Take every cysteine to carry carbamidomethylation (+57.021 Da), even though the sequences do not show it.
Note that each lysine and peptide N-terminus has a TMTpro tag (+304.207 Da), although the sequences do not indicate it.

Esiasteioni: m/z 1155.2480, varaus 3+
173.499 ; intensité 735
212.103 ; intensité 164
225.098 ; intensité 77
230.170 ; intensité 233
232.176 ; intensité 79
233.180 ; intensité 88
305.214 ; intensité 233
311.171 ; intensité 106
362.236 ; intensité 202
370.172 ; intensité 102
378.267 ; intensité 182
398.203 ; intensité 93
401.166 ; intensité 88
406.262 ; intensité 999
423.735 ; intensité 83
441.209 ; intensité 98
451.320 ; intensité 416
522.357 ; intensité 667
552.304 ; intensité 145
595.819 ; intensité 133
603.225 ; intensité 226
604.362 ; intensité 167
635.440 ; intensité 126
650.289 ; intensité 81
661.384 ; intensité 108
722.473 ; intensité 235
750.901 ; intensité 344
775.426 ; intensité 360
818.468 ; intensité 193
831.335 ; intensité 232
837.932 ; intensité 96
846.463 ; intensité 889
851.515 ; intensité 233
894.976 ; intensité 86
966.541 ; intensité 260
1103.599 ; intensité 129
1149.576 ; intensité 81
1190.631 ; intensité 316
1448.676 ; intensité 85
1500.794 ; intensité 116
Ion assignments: 212.103 -> internal-PN | 225.098 -> internal-SH | 305.214 -> tag ion | 311.171 -> internal-PNV | 370.172 -> internal-PTGN | 378.267 -> a1 | 398.203 -> internal-SPNV | 401.166 -> internal-PSSE | 406.262 -> b1 | 441.209 -> internal-PTGNA | 451.320 -> y1 | 522.357 -> y2 | 552.304 -> y7++ | 595.819 -> y8++ | 603.225 -> internal-PSSESD | 604.362 -> b3 | 635.440 -> y3 | 650.289 -> internal-PNVSHD | 661.384 -> b4 | 722.473 -> y4 | 750.901 -> y11++ | 775.426 -> b5 | 818.468 -> a6 | 837.932 -> y13++ | 846.463 -> b6 | 851.515 -> y5 | 966.541 -> y6 | 1103.599 -> y7 | 1149.576 -> p-NH3+++ | 1190.631 -> y8 | 1448.676 -> b12 | 1500.794 -> y11
Top candidate: TPTGNAPSSESDIDISSPNVSHDESIAK (confident, 99%)
Mods: only the fixed ones; Elemental formula: C133[13C]14H237N35[15N]4O56; Calculated monoisotopic mass: 3462.7247 Da; Source protein: Histone acetyltransferase KAT7 (Kat7, Q810T5); Residues: 129-156; Taxon: Rattus norvegicus; Residues whose order the peaks leave open: P2-T3, P7-D12, I13-I15, P18-V20

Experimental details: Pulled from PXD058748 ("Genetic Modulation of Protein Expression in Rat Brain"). Source organism: Rattus norvegicus. The sample: material: whole brain. The protease used was trypsin. MS instrument: Orbitrap Fusion | fragmentation: HCD.